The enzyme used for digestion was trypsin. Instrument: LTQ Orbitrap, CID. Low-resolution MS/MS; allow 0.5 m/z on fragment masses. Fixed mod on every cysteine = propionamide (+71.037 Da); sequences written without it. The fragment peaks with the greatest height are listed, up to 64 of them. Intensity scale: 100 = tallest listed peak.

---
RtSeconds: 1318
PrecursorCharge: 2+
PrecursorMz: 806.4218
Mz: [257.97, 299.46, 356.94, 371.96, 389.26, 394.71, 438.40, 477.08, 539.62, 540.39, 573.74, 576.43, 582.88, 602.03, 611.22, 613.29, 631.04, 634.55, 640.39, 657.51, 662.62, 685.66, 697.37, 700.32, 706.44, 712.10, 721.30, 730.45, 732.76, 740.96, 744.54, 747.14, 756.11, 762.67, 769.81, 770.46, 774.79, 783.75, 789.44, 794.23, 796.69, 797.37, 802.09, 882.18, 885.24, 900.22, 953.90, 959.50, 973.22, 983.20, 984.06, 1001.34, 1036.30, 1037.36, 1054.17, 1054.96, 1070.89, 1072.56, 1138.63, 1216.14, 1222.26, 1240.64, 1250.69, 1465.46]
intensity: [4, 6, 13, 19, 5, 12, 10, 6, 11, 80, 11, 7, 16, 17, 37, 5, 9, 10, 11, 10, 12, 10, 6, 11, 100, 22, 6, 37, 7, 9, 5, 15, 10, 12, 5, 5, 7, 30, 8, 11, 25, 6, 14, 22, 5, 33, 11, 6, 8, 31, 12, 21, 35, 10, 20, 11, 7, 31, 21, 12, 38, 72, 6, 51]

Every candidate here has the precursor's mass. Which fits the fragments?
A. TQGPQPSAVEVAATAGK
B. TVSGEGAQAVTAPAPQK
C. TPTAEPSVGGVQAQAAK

Select B (TVSGEGAQAVTAPAPQK).

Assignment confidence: confident
Interpreted peaks: 257.97 (y2-17), 371.96 (y3), 540.39 (y5), 602.03 (b7), 611.22 (y6), 634.55 (y13^2+), 662.62 (y14^2+), 697.37 (y15-18^2+), 706.44 (y15^2+), 712.10 (y7 or b8-18), 730.45 (b8), 756.11 (y16^2+), 794.23 (y8-17), 797.37 (p-18^2+), 882.18 (y9 or b10-18), 900.22 (b10), 973.22 (a11), 983.20 (b11-18), 984.06 (b11-18 M+1), 1001.34 (b11), 1072.56 (b12), 1138.63 (y12), 1240.64 (b14), 1250.69 (y13-17), 1465.46 (b16)